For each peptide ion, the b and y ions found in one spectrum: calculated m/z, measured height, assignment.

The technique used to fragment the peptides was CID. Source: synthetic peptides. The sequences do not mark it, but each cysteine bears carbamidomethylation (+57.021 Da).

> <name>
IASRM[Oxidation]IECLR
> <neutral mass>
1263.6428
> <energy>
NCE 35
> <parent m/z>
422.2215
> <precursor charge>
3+
# mz;I;label
690.3604;2;y_5
688.3810;2;b_6
577.2762;14;y_4
576.2866;98;y_9²⁺
575.2970;2;b_5
545.7728;2;b_9²⁺
540.7681;100;y_8²⁺
497.2520;2;y_7²⁺
489.2308;1;b_8²⁺
448.2337;9;y_3
409.2155;6;b_7²⁺
344.6942;4;b_6²⁺
288.2030;3;y_2
185.1284;13;b_2
175.1190;1;y_1

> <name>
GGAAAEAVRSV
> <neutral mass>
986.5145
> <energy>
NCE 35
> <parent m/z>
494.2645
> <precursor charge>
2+
# mz;I;label
873.4789;1;y_9
870.4428;24;b_10
802.4418;11;y_8
783.4108;99;b_9
731.4046;49;y_7
660.3675;82;y_6
627.3097;79;b_8
531.3250;71;y_5
528.2413;54;b_7
465.7538;17;y_10²⁺
460.2878;80;y_4
457.2041;48;b_6
437.2431;50;y_9²⁺
435.7250;99;b_10²⁺
401.7245;10;y_8²⁺
392.2090;48;b_9²⁺
366.2060;3;y_7²⁺
361.2194;100;y_3
330.6874;2;y_6²⁺
328.1616;43;b_5
257.1244;22;b_4
205.1183;38;y_2
186.0873;8;b_3

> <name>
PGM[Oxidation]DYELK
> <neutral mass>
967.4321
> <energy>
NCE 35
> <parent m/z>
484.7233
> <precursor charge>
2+
# mz;I;label
871.3866;65;y_7
822.3339;29;b_7
814.3651;32;y_6
709.2498;90;b_6
667.3297;26;y_5
580.2072;19;b_5
552.3028;77;y_4
436.1969;13;y_7²⁺
417.1439;74;b_4
407.6862;16;y_6²⁺
389.2395;10;y_3
302.1169;16;b_3
276.6550;3;y_4²⁺
260.1969;100;y_2
155.0815;10;b_2
147.1128;13;y_1

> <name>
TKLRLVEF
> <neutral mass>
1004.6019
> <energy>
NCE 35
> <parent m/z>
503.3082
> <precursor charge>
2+
# mz;I;label
840.5302;29;b_7
776.4665;66;y_6
711.4875;56;b_6
663.3824;12;y_5
612.4191;9;b_5
499.3351;2;b_4
452.7844;10;y_7²⁺
420.7687;100;b_7²⁺
394.1973;1;y_3
388.7369;6;y_6²⁺
356.2474;8;b_6²⁺
343.2340;5;b_3
295.1288;5;y_2
230.1499;12;b_2
166.0863;16;y_1

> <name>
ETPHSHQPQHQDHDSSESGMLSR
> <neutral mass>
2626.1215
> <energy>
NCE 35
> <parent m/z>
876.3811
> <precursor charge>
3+
# mz;I;label
1320.5485;13;y_12
1205.5215;48;y_11
1199.0228;9;y_21²⁺
1150.4965;9;y_20²⁺
1081.9670;30;y_19²⁺
1068.4626;17;y_10
1038.4510;35;y_18²⁺
1032.9232;9;b_18²⁺
989.4072;4;b_17²⁺
953.4357;61;y_9
905.8923;100;y_16²⁺
866.4036;26;y_8
837.8538;22;b_14²⁺
817.3588;13;b_7
793.3366;61;y_14²⁺
780.3403;13;b_13²⁺
779.3716;13;y_7
724.8072;9;y_13²⁺
711.8109;13;b_12²⁺
654.2974;9;b_11²⁺
650.3290;22;y_6
603.2644;35;y_11²⁺
563.2970;4;y_5

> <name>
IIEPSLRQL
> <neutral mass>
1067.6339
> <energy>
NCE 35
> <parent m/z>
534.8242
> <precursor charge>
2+
# mz;I;label
955.5571;1;y_8
842.4730;54;y_7
809.4880;3;b_7
713.4304;100;y_6
653.3868;2;b_6
616.3777;3;y_5
478.2822;4;y_8²⁺
469.2769;9;b_8²⁺
421.7402;18;y_7²⁺
416.2616;8;y_3
357.2189;15;y_6²⁺
356.2180;30;b_3
308.6925;2;y_5²⁺
260.1605;1;y_2
227.1754;32;b_2